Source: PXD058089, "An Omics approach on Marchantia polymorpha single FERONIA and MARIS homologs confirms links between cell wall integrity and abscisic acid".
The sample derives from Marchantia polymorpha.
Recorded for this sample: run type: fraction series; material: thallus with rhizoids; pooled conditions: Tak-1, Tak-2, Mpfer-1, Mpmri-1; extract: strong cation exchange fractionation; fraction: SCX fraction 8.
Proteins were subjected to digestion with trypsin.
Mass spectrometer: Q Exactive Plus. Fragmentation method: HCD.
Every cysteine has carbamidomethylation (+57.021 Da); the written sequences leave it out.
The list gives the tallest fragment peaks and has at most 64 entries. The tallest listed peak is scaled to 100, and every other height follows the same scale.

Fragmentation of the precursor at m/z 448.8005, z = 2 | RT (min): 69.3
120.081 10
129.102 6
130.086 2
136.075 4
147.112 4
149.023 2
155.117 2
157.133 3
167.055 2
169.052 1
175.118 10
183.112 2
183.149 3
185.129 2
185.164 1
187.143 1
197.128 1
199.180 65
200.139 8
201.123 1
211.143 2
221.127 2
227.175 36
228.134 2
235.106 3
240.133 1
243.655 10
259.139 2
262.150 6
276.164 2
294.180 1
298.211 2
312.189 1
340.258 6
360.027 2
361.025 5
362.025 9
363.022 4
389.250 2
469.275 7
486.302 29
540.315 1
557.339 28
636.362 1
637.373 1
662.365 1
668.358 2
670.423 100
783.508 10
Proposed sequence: IILAPLTR
Certainty: very high
Mods: none | Formula: C42H77N11O10 | Calculated monoisotopic mass: 895.5855 Da | Share of listed intensity explained: 78% | Bonds covered: 7 of 7 | Species: Marchantia polymorpha | Observed mass: 895.586 Da | Residues the ladder does not order: none
Labelled peaks:
- 670.423: y6+
- 199.180: a2+
- 227.175: b2+
- 486.302: y4+
- 557.339: y5+
- 243.655: y4++
- 783.508: y7+
- 175.118: y1+
- 469.275: y4-NH3+
- 340.258: b3+
- 183.149: int PL-CO
- 157.133: int LA-CO
- 185.129: int LA
- 298.211: int ILA
- 211.143: int PL
- 259.139: y2-NH3+
- 389.250: y3+
- 276.164: y2+
- 294.180: int PLT-H2O
- 540.315: y5-NH3+
- 312.189: int PLT